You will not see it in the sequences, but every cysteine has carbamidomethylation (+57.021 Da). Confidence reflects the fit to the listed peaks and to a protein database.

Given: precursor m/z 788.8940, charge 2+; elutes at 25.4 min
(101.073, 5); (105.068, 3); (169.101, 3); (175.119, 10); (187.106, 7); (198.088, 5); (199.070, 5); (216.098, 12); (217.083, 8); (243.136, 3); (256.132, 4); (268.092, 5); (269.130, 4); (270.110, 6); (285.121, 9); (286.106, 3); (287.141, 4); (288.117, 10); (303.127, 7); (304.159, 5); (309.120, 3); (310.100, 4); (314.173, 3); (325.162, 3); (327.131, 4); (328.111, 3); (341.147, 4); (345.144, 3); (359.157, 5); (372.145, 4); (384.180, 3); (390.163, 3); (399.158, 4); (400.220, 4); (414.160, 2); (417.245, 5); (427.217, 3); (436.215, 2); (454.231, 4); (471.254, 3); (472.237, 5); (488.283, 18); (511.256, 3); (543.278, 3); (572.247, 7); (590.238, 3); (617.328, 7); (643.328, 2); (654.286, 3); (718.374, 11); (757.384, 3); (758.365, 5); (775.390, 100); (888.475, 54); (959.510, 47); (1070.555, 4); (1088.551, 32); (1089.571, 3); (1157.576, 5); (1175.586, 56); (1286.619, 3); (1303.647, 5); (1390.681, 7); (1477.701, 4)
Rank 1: VSSQSEAIGTEALER
Probability correct: 99%
Modifications: none
Elemental formula: C64H109N19O27
Calculated monoisotopic mass: 1575.7740 Da
Matched intensity: 82%
Cleavages seen: 14 of 14
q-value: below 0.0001
Precursor neutral mass: 1575.773 Da
Stretches of unproven order: none
Marked peaks: 175.119 (y1), 304.159 (y2), 417.245 (y3), 488.283 (y4), 617.328 (y5), 718.374 (y6), 775.390 (y7), 888.475 (y8), 959.510 (y9), 1088.551 (y10), 1175.586 (y11), 1303.647 (y12), 1390.681 (y13), 1477.701 (y14), 187.106 (b2), 400.220 (y3-NH3), 471.254 (y4-NH3), 757.384 (y7-H2O), 758.365 (y7-NH3), 1070.555 (y10-H2O), 1157.576 (y11-H2O), 1286.619 (y12-NH3), 643.328 (y12-H2O 2+), 256.132 (b3-H2O), 384.180 (b4-H2O), 198.088 (internal SQ-H2O), 199.070 (internal SE-H2O), 216.098 (internal SQ), 217.083 (internal SE), 270.110 (internal SEA-H2O), 285.121 (internal SSQ-H2O), 288.117 (internal SEA), 303.127 (internal SSQ), 359.157 (internal GTEA), 390.163 (internal SSQS)

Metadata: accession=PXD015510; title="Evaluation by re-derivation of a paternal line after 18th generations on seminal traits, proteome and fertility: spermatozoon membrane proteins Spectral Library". Sample origin: Oryctolagus cuniculus cuniculus. Experimental condition: strain: paternal line R; material: spermatozoa. The enzyme used for digestion was trypsin. Instrument for these spectra: TripleTOF 5600.